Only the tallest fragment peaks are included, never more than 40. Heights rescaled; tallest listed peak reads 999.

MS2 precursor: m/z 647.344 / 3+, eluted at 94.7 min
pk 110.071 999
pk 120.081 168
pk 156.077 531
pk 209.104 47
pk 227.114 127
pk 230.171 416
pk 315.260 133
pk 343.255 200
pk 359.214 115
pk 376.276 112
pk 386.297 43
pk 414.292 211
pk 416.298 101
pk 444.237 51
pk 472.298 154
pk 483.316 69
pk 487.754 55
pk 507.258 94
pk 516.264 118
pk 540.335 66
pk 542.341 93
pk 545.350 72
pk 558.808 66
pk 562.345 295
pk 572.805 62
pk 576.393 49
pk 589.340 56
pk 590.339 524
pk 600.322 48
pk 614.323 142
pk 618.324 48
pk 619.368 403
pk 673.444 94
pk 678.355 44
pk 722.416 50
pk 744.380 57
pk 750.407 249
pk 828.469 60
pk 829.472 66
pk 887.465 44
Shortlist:
- (+229.16)-EIFMHSGLTQNLLAH (confidence 0.99)
Mods: a TMT 6/10/11-plex tag on the N-terminus
Formula: C84[13C]4H139N22[15N]O24S
Cleavages seen: 11 of 14
Protein: Epidermal growth factor receptor substrate 15-like 1 (EPS15L1, Q9UBC2)
Position in protein: 301-315
Measured neutral mass: 1939.010 Da
Peptide ends: one end was not made by the enzyme
Explained peaks:
imm. H	110.071
imm. F	120.081
y_1	156.077
y_2-H2O	209.104
y_2	227.114
tag ion	230.171
b_1	359.214
b_5^2+	444.237
b_2	472.298
b_6^2+	487.754
b_7-H2O^2+	507.258
b_7^2+	516.264
b_8^2+	572.805
b_9-H2O^2+	614.323
b_3	619.368
y_6-NH3	678.355
a_4	722.416
b_11^2+	744.380
b_4	750.407
b_5	887.465

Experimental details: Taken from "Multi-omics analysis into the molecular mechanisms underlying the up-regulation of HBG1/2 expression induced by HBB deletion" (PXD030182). Sample source (organism): Homo sapiens. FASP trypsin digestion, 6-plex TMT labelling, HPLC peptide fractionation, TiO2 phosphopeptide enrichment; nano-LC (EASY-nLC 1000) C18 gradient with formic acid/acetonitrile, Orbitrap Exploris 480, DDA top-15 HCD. Conditions of this sample: strain: HUDEP2; material: cells; mixed conditions: wild type and HBB knockout. The protease here was trypsin. The technique used to fragment the peptides was HCD.